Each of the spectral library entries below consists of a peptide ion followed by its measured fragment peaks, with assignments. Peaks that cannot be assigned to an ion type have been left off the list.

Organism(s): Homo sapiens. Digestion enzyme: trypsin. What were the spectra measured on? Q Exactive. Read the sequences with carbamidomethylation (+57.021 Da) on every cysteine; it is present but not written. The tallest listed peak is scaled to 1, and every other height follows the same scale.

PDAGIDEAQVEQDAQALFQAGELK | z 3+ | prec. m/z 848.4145
(976.541,1.00) "y9"|(792.418,0.94) "y7"|(905.503,0.61) "y8"|(897.392,0.43) "b9"|(879.439,0.38) "y16-NH3++"|(147.112,0.32) "y1"|(769.342,0.32) "b8"|(1104.600,0.30) "y10"|(1368.602,0.21) "b13"|(454.234,0.21) "b5"|
(260.196,0.16) "y2"|(645.358,0.14) "y6"|(517.295,0.14) "y5"|(446.260,0.13) "y4"
ID confidence: 99%